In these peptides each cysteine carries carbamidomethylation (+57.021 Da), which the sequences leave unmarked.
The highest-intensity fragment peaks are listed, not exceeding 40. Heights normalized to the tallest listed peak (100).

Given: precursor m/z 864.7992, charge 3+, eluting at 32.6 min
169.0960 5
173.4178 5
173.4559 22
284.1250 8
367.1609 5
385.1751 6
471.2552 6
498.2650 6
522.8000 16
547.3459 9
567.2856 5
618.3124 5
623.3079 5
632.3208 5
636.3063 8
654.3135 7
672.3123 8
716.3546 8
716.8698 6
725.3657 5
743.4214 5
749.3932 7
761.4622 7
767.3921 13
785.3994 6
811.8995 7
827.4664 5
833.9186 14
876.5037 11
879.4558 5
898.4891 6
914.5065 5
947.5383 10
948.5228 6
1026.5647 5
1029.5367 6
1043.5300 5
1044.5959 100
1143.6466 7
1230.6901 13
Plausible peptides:
- KNIDKDISDFSVSVPADTISSIIK: near certain
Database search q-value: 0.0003 | Protein match: DNA polymerase III, beta subunit (dnaN, D5RFT5) | Protein positions: 185-208 | Organism: Fusobacterium nucleatum | Neutral mass: 2591.376 Da | Residues whose order the peaks leave open: K1-D4, K5-I7, F10-S11, T18-I19, S20-K24
Fragment assignments:
169.0960 5 internal PA
173.4178 5 unknown
173.4559 22 unknown
284.1250 8 internal PAD
367.1609 5 unknown
385.1751 6 internal PADT
471.2552 6 b4
498.2650 6 unknown
522.8000 16 y10^2+
547.3459 9 y5
567.2856 5 unknown
618.3124 5 unknown
623.3079 5 b11-18^2+
632.3208 5 b11^2+
636.3063 8 unknown
654.3135 7 unknown
672.3123 8 unknown
716.3546 8 b13-18^2+
716.8698 6 unknown
725.3657 5 b13^2+
743.4214 5 unknown
749.3932 7 unknown
761.4622 7 y7
767.3921 13 unknown
785.3994 6 unknown
811.8995 7 unknown
827.4664 5 b7
833.9186 14 unknown
876.5037 11 y8
879.4558 5 unknown
898.4891 6 unknown
914.5065 5 b8
947.5383 10 y9
948.5228 6 unknown
1026.5647 5 y10-18
1029.5367 6 b9
1043.5300 5 unknown
1044.5959 100 y10
1143.6466 7 y11
1230.6901 13 y12

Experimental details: Sampled organism(s): Fusobacterium nucleatum subsp. nucleatum ATCC 23726. Conditions of this sample: strain: ATCC 23726. Protease: trypsin. MS/MS on Orbitrap Fusion, fragmentation by HCD.